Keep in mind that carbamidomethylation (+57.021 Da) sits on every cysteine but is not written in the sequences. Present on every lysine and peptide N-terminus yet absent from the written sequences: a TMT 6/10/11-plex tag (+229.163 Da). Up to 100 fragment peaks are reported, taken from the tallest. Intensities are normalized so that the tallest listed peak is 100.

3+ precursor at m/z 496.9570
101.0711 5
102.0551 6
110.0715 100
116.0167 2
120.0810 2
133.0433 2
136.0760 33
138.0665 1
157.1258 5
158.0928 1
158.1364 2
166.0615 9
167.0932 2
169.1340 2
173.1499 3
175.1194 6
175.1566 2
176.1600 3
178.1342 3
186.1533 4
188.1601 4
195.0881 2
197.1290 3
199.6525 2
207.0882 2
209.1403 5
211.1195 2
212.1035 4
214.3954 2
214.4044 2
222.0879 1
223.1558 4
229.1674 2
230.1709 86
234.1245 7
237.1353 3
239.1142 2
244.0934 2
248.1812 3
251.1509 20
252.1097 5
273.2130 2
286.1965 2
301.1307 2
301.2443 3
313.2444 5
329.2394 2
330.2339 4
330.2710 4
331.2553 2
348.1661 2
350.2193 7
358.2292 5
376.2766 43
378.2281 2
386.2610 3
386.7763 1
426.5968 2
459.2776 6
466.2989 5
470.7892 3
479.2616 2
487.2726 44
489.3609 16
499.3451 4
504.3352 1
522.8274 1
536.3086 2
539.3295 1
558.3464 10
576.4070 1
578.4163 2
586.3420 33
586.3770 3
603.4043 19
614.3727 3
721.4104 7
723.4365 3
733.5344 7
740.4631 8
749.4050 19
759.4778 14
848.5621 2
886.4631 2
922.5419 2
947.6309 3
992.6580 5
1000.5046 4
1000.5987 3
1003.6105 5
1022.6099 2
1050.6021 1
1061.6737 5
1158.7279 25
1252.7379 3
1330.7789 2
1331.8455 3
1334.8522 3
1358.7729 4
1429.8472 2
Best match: GAEVYHNLK
ID confidence: 0.99
Other possibilities: none
Modifications: only the fixed ones
Monoisotopic mass: 1487.8502 Da
Share of listed intensity explained: 63%
Cleavages seen: 7 of 8
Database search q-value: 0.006
From protein: Alpha-enolase (ENO1, P06733)
Position in protein: 185-193
Species: Homo sapiens
Measured neutral mass: 1487.849 Da
Specificity: one end was not made by the enzyme
Labelled peaks: 102.0551 (imm(E)); 110.0715 (imm(H)); 136.0760 (imm(Y)); 230.1709 (whole tag); 252.1097 (int(HN)); 301.1307 (int(YH)); 330.2339 (a2); 358.2292 (b2); 376.2766 (y1); 459.2776 (a3); 487.2726 (b3); 489.3609 (y2); 558.3464 (a4); 586.3420 (b4); 586.3770 (y3-17); 603.4043 (y3); 721.4104 (a5); 723.4365 (y4-17); 740.4631 (y4); 749.4050 (b5); 886.4631 (b6); 1000.5046 (b7)

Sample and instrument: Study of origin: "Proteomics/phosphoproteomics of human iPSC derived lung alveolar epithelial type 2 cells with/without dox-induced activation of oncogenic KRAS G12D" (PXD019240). The sample under study is from Homo sapiens. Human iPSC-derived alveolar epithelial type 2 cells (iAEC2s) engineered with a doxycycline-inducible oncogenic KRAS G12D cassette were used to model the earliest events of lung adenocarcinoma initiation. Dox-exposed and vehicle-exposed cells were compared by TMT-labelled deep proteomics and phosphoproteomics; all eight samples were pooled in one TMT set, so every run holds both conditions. The sample: strain: iPSC line with NKX2-1 GFP and SFTPC tdTomato reporters; material: iPSC-derived alveolar epithelial type 2 cells; genotype: doxycycline-inducible KRAS G12D in AAVS1; extract: whole proteome; tmt mix: doxycycline vs vehicle. Digested with trypsin. Instrument: Q Exactive HF-X. Fragment m/z values are singly charged equivalents where a charge could be assigned, and as recorded otherwise.